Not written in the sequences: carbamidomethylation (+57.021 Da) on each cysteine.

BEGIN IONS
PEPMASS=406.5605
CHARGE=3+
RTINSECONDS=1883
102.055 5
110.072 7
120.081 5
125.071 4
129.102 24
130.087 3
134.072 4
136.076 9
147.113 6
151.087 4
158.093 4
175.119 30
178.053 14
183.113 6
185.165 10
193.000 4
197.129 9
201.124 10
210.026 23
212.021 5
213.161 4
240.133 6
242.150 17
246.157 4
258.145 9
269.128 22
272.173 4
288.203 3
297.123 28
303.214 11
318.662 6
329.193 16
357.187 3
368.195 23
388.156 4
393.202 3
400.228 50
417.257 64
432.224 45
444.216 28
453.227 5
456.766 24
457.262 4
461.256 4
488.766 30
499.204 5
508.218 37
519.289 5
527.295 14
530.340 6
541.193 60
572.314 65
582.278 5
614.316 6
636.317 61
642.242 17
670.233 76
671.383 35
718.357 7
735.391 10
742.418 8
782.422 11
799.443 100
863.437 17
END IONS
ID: AAVLGAVKDM[Oxidation]AR - 0.99
Modified residues: oxidation on M10 | Formula: C51H92N16O16S | Theoretical neutral mass: 1216.6598 Da | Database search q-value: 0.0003 | Protein: P-type Ca(2+) transporter (CHLRE_05g242350v5, A0A2K3DSH1)
Fragment ions: 125.071 b2-H2O, 158.093 y1-NH3, 175.119 y1, 242.150 b3, 246.157 y2, 318.662 y5^2, 329.193 y3-CH4SO, 368.195 y6^2, 400.228 y8-CH4SO^2, 432.224 y8^2, 456.766 y9-CH4SO^2, 488.766 y9^2, 508.218 y4, 572.314 y5-CH4SO, 636.317 y5, 671.383 y6-CH4SO, 718.357 y6-NH3, 735.391 y6, 742.418 y7-CH4SO, 799.443 y8-CH4SO, 863.437 y8

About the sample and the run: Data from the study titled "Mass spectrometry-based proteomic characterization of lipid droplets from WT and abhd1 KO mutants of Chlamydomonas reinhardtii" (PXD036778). The sample was prepared from Chlamydomonas reinhardtii. Lipid droplets isolated by sucrose gradient flotation from French-press lysed N-starved cells, detergent and salt washed, trypsin digested, nanoLC-MS/MS on Q Exactive HF, label-free. Experimental condition: material: isolated lipid droplets; treatment: nitrogen starvation; genotype: wild type. enzyme=trypsin. The peptides were measured on Q Exactive HF.